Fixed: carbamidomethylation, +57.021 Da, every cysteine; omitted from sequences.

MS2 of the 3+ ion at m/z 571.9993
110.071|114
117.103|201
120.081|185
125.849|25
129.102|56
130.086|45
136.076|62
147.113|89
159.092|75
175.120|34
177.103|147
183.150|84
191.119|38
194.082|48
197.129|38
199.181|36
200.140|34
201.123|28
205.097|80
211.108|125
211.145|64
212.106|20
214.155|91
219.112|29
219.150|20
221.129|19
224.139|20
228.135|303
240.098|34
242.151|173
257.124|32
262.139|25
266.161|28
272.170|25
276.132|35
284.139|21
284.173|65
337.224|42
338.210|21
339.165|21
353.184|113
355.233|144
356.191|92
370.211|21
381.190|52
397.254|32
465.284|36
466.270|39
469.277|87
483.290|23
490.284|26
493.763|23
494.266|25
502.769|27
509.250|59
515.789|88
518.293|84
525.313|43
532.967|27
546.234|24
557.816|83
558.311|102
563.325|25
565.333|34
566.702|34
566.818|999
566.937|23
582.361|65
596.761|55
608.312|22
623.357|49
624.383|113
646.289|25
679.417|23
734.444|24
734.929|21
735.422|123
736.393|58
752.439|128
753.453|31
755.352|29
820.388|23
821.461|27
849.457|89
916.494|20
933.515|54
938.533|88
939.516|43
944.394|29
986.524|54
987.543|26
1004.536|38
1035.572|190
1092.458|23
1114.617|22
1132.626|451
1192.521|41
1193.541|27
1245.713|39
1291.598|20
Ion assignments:
110.071: H immonium
129.102: y(1)-H2O
130.086: y(1)-NH3
147.113: y(1)
159.092: W immonium
183.150: internal LP-CO
200.140: a(2)
211.108: b(2)-NH3
211.145: internal LP
214.155: internal QL-CO
228.135: b(2)
242.151: internal QL
257.124: internal QQ
266.161: y(2)-H2O
284.139: internal PW
284.173: y(2)
339.165: b(3)-NH3
355.233: internal QLL
356.191: b(3)
370.211: internal QQL
381.190: internal PPW
397.254: y(3)
469.277: b(4)
483.290: internal QQLL
509.250: internal PPWQ
518.293: y(8) 2+
525.313: y(4)
558.311: y(9)-NH3 2+
565.333: b(5)-NH3
566.818: y(9) 2+
582.361: b(5)
623.357: y(10) 2+
624.383: y(5)
679.417: b(6)
735.422: y(6)-NH3
752.439: y(6)
938.533: y(7)
1035.572: y(8)
1132.626: y(9)
1245.713: y(10)
Candidate: VQQLLPPWQVQIHK
Estimated confidence: secure, 99%
Lower-ranked matches: n/a
Calculated monoisotopic mass: 1712.9726 Da; Mass error: +2.0 ppm; Matched intensity: 63%; Protein match: V-type proton ATPase subunit a (Tcirg1, Q91W06); Neutral mass: 1712.976 Da

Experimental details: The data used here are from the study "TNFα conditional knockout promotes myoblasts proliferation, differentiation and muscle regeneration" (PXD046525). Species of origin: Mus musculus. Sample conditions: material: primary myoblasts; genotype: floxed control (Tnf flox); time: 2 days differentiation; extract: nuclear protein fraction. Cleaved with trypsin. For these measurements the instrument was Orbitrap Exploris 480 and fragmentation was done by HCD.